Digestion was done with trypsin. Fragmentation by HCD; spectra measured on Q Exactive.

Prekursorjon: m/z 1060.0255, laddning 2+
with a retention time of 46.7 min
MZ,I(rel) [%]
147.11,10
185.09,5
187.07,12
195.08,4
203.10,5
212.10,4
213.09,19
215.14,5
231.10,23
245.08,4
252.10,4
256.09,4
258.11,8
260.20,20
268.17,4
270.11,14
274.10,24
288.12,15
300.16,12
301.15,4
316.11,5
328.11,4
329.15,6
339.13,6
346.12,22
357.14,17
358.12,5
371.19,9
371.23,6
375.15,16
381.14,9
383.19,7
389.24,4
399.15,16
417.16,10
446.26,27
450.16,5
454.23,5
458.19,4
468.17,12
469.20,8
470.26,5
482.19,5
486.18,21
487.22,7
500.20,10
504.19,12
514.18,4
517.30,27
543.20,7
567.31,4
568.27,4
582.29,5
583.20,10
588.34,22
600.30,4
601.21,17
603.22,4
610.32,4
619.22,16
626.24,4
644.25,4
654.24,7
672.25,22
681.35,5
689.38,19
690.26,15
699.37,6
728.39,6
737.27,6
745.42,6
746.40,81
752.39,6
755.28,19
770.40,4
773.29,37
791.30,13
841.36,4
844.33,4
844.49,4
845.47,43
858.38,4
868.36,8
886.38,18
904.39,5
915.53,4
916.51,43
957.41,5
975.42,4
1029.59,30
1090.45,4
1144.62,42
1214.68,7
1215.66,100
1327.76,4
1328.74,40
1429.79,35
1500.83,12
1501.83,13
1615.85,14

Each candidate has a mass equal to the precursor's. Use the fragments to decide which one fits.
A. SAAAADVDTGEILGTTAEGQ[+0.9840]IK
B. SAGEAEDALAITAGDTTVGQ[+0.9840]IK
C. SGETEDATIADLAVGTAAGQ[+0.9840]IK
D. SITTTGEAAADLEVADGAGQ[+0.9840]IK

Which one? C, SGETEDATIADLAVGTAAGQ[+0.9840]IK. For the b and y ions, the match counts are 6 for A, 4 for B, 26 for C and 5 for D.

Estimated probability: 0.99
Fragment annotation: y1+ (147.11), internal GE (187.07), internal ET-CO (203.10), internal ET-H2O (213.09), internal TI (215.14), internal ET (231.10), internal ED (245.08), b3-H2O+ (256.09), internal AGQ[+0.9840] (258.11), y2+ (260.20), internal GET-H2O (270.11), b3+ (274.10), internal GET (288.12), internal IAD (300.16), internal GTAA (301.15), internal EDA (316.11), internal TED-H2O (328.11), internal AAGQ[+0.9840] (329.15), internal TED (346.12), b4-H2O+ (357.14), internal ADLA (371.19), y3-H2O+ (371.23), b4+ (375.15), y3+ (389.24), internal GETE (417.16), y4+ (446.26), b5-H2O+ (486.18), b5+ (504.19), y5+ (517.30), y6+ (588.34), b6-H2O+ (601.21), b6+ (619.22), b7-H2O+ (672.25), y7+ (689.38), b7+ (690.26), y8-H2O+ (728.39), y8+ (746.40), b8-H2O+ (773.29), b8+ (791.30), y9+ (845.47), b9-H2O+ (886.38), b9+ (904.39), y10+ (916.51), b10-H2O+ (957.41), b10+ (975.42), y11+ (1029.59), b11+ (1090.45), y12+ (1144.62), y13+ (1215.66), y14+ (1328.74), y15+ (1429.79), y16+ (1500.83), y16+ 13C (1501.83), y17+ (1615.85)